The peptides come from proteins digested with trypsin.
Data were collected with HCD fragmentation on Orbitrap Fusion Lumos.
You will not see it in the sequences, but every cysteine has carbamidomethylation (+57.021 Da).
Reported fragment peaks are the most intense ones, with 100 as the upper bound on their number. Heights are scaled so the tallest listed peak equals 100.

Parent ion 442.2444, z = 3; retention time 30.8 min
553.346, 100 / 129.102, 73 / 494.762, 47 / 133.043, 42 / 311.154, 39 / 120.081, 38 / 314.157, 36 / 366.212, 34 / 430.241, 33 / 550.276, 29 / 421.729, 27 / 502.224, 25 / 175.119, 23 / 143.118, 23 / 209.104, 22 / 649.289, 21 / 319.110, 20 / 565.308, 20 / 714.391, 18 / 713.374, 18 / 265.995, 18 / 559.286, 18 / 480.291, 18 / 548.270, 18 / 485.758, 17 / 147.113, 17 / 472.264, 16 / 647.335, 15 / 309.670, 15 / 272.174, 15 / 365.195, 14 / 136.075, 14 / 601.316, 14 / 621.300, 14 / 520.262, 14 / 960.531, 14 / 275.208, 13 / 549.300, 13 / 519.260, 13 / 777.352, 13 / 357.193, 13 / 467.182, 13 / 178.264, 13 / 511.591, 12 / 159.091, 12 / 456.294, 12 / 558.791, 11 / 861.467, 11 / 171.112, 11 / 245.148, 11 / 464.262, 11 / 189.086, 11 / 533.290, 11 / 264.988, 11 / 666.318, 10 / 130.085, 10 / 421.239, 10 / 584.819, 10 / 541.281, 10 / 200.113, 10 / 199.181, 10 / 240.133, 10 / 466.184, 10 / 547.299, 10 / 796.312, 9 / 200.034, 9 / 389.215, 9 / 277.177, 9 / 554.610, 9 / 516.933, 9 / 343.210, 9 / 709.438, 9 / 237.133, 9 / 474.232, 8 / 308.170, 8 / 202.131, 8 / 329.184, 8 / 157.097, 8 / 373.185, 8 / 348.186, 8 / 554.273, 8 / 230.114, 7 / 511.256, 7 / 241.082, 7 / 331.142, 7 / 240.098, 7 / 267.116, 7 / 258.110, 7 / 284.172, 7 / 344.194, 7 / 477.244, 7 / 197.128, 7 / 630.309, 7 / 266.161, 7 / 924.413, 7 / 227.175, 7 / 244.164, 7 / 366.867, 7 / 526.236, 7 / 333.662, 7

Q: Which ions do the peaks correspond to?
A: 129.102 -> a1, 130.085 -> y1-NH3, 147.113 -> y1, 157.097 -> b1, 275.208 -> y2, 365.195 -> b3, 464.262 -> b4, 533.290 -> y4, 547.299 -> b5-H2O, 549.300 -> y9++, 565.308 -> b5, 584.819 -> y10++, 630.309 -> y5-NH3, 647.335 -> y5, 861.467 -> y7, 960.531 -> y8

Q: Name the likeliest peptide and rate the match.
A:
1. (carb)-IAHVTLNEEKK, highly likely, 85%
2. anything else, less likely, 15%

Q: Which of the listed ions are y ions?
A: y1, y2, y4, y5, y7, y8, y9 and y10.